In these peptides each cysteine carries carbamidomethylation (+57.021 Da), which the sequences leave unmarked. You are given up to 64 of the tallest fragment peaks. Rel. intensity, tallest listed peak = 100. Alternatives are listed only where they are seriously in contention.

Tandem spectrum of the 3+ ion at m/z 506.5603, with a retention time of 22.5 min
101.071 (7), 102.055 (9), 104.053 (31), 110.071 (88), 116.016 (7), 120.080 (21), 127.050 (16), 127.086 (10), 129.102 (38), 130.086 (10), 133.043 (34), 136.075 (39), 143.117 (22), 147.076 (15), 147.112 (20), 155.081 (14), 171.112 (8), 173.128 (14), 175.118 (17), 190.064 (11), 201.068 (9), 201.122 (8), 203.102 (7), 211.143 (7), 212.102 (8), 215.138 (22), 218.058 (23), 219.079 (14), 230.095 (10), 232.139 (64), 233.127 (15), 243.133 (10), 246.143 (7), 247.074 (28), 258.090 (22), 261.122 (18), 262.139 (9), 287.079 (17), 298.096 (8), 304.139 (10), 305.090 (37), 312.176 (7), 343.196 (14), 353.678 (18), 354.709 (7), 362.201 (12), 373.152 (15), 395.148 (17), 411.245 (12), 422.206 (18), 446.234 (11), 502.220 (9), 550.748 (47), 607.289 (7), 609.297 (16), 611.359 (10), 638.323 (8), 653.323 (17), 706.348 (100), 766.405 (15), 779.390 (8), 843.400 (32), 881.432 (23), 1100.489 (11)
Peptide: CGSLPCHPYVDGR
Confidence: 0.99
Other candidates: none
Elemental formula: C63H96N20O20S2
Calculated monoisotopic mass: 1516.6551 Da
Explained intensity: 59%
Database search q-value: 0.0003
Source protein: Uncharacterized protein LOC116304597 (LOC116304597, A0A6P8IVU5)
Protein positions: 277-289
Order not fixed by the main ion series: C1-G2, V10-D11
Fragment annotation:
m/z 175.118: y(1)
m/z 232.139: y(2)
m/z 446.234: y(4)
m/z 609.297: y(5)
m/z 706.348: y(6)
m/z 353.678: y(6)^2
m/z 843.400: y(7)
m/z 422.206: y(7)^2
m/z 502.220: y(8)^2
m/z 1100.489: y(9)
m/z 550.748: y(9)^2
m/z 607.289: y(10)^2
m/z 218.058: b(2)
m/z 305.090: b(3)
m/z 287.079: b(3)-18
m/z 133.043: a(1)
m/z 190.064: a(2)
m/z 173.128: SL-28 internal
m/z 201.122: SL internal
m/z 211.143: LP internal
m/z 230.095: PC-28 internal
m/z 233.127: PY-28 internal
m/z 258.090: PC internal
m/z 261.122: PY internal
m/z 298.096: CH internal
m/z 395.148: PCH internal
m/z 110.071: imm H
m/z 136.075: imm Y

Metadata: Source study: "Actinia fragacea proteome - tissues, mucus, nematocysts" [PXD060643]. The sample derives from Actinia fragacea. Experimental condition: extract: SDT buffer protein extract, trypsin digest. Digestion: trypsin. Which instrument? Q Exactive HF.